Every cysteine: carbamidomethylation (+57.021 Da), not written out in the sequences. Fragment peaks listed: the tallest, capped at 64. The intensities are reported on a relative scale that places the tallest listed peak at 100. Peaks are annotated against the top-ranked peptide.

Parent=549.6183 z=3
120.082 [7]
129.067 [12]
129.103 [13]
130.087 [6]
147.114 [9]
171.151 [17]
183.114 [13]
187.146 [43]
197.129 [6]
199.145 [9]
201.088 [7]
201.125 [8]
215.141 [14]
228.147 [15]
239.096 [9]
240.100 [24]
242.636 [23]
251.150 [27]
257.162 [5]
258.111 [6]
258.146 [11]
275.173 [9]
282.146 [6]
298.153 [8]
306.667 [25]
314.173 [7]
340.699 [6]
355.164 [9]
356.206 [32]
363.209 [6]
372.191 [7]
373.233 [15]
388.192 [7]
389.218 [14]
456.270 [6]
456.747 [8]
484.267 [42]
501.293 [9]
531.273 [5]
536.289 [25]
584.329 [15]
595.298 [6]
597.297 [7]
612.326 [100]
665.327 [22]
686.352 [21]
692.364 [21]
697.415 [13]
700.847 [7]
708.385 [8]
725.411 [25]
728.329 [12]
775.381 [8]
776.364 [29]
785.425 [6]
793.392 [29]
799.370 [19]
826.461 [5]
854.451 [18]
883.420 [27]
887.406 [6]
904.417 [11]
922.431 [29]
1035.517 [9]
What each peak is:
m/z 147.114: y1 +K
m/z 275.173: y2 +Q
m/z 389.218: y3 +N
m/z 536.289: y4 +F
m/z 665.327: y5 +E
m/z 793.392: y6 +Q
m/z 922.431: y7 +E
m/z 1035.517: y8 +L
m/z 228.147: b2 +RA
m/z 356.206: b3 +Q
m/z 484.267: b4 +Q
m/z 242.636: b4(2+)
m/z 612.326: b5 +Q
m/z 306.667: b5(2+)
m/z 725.411: b6 +L
m/z 363.209: b6(2+)
m/z 854.451: b7 +E
m/z 129.103: y1-H2O
m/z 130.087: y1-NH3
m/z 257.162: y2-H2O
m/z 258.146: y2-NH3
m/z 372.191: y3-NH3
m/z 775.381: y6-H2O
m/z 776.364: y6-NH3
m/z 388.192: y6-H2O(2+)
m/z 904.417: y7-H2O
m/z 595.298: b5-NH3
m/z 298.153: b5-NH3(2+)
m/z 708.385: b6-NH3
m/z 456.270: a4
m/z 584.329: a5
m/z 697.415: a6
m/z 826.461: a7
m/z 240.100: int(EQ-H2O)
m/z 258.111: int(EQ)
m/z 120.082: Imm-F
Proposed sequence: RAQQQLEQEFNQK [0.99]
Formula: C69H111N23O24; Theoretical neutral mass: 1645.8172 Da; Mass error: +9.6 ppm; Bonds covered: 11 of 12; Stretches of unproven order: R1-A2

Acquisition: Sample from Homo sapiens. Spectra were acquired by HCD fragmentation.